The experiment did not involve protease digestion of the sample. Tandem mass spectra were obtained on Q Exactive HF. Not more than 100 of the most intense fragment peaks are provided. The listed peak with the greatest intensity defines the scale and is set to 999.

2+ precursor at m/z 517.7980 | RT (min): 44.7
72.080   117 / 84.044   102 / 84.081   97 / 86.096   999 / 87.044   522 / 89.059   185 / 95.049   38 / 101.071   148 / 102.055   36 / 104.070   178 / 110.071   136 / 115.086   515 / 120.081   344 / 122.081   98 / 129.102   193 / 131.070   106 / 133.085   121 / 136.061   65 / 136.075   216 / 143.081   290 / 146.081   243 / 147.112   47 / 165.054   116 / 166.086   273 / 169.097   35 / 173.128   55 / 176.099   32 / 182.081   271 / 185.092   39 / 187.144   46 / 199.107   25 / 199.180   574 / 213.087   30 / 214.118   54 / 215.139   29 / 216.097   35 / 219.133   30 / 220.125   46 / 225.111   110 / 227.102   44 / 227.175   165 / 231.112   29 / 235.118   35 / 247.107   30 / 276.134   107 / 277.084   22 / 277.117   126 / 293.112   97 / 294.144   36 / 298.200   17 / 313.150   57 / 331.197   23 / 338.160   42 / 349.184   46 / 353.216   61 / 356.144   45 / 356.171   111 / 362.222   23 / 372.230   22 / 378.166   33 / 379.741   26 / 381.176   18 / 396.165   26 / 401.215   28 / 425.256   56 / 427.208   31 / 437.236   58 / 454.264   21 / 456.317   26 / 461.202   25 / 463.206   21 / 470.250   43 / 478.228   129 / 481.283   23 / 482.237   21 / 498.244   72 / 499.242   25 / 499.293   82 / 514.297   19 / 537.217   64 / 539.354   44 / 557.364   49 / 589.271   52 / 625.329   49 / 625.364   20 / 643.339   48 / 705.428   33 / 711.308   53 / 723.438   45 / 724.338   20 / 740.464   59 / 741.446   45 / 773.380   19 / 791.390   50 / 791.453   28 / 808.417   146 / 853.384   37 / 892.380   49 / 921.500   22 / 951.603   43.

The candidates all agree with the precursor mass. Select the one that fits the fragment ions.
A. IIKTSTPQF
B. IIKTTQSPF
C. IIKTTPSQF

C - IIKTTPSQF.

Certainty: almost certain, 99%
Ions assigned: {"Imm-Q-NH3": 84.044, "Imm-K-NH3": 84.081, "Imm-L/I": 86.096, "Imm-Q": 101.071, "Imm-F": 120.081, "y(1)": 166.086, "a(2)": 199.180, "b(2)": 227.175, "y(2)-H2O": 276.134, "y(2)-NH3": 277.117, "y(2)": 294.144, "int. PSQ": 313.150, "int. KTT": 331.197, "b(7)-H2O++": 362.222, "y(3)": 381.176, "b(4)": 456.317, "y(4)-NH3": 461.202, "y(4)": 478.228, "b(5)-H2O": 539.354, "b(5)": 557.364, "b(7)-H2O": 723.438, "b(7)": 741.446, "y(7)-NH3": 791.390, "y(7)": 808.417, "y(8)": 921.500}